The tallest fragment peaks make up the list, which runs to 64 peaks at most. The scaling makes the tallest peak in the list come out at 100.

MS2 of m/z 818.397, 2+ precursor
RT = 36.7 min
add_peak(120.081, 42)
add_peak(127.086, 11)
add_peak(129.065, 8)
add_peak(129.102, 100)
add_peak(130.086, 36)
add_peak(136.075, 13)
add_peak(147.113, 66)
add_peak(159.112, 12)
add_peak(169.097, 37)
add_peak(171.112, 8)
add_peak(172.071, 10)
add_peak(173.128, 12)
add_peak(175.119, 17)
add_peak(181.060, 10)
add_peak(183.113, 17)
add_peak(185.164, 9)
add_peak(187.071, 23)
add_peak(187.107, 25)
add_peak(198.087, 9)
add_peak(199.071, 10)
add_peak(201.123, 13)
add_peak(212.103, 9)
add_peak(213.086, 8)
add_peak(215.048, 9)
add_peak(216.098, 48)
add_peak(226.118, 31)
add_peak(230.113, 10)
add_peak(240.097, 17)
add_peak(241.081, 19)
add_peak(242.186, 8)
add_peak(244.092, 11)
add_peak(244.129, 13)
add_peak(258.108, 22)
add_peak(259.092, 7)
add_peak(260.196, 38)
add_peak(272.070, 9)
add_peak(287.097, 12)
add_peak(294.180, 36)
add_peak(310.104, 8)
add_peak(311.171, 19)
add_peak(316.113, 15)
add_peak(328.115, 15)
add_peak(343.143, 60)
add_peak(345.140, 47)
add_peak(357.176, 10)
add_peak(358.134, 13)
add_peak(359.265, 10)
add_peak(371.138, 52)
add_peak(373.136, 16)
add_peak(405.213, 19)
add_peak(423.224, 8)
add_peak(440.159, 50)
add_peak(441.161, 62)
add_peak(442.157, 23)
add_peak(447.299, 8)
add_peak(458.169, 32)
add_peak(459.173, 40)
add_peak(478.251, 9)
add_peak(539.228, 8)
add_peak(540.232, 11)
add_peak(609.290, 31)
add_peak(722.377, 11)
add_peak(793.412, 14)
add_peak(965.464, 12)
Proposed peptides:
1. ISQEVNGDALGEEFK	99%
Mods: none; Formula: C70H110N18O27; Calculated mass: 1634.7788 Da; Backbone bonds with an ion: 8 of 14; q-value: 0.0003; Precursor neutral mass: 1634.779 Da; Residues whose order the peaks leave open: I1-S2, Q3-N6, G7-D8, G11-E12
Peak annotations: 120.081 [Imm-F] | 129.102 [y1-H2O] | 130.086 [y1-NH3] | 147.113 [y1] | 173.128 [a2] | 183.113 [b2-H2O] | 201.123 [b2] | 244.092 [int GDA] | 287.097 [int NGD] | 294.180 [y2] | 311.171 [b3-H2O] | 316.113 [int GEE] | 345.140 [int SQE] | 357.176 [int QEV] | 358.134 [int NGDA] | 405.213 [y3-H2O] | 423.224 [y3] | 609.290 [y5] | 722.377 [y6] | 793.412 [y7] | 965.464 [y9]

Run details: Cleaved with trypsin. These are HCD spectra.